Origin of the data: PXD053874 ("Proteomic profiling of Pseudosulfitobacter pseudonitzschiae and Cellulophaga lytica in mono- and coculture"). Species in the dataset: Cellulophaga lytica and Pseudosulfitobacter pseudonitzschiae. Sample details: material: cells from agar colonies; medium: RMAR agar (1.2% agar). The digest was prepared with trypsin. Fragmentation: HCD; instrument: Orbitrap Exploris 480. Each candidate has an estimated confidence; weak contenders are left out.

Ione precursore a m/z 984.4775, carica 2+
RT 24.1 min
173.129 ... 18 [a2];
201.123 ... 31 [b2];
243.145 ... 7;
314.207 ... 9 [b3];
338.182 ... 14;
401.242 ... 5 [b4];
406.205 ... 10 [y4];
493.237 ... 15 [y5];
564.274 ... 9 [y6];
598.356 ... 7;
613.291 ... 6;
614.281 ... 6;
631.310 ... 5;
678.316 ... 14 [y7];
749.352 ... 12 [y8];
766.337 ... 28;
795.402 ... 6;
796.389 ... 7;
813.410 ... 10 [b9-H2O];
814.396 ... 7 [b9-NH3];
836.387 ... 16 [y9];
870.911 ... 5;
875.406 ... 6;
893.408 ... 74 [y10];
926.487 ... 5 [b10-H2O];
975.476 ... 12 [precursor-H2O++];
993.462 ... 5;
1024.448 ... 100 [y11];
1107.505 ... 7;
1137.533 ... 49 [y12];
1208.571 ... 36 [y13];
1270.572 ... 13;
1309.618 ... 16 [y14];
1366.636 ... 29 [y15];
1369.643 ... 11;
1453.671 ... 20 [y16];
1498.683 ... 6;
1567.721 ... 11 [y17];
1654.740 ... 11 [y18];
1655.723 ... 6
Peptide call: TVLSNSGTAIMGSANASGSSR
Est. probability: 99%
Mods: none
Calculated mass: 1966.9378 Da
Precursor mass error: +1.3 ppm
Backbone bonds with an ion: 16 of 20
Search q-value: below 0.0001
Organism: Cellulophaga lytica
Stretches of unproven order: T1-V2, G18-R21
Another precursor seems to contribute: IINKEVYNNIPDTDYR, 2+, precursor 984.00. Ions: 338.182 is y2 | 598.356 is b5 | 766.337 is y6 | 993.462 is y8 | 1107.505 is y9 | 1270.572 is y10 | 1369.643 is y11 | 1498.683 is y12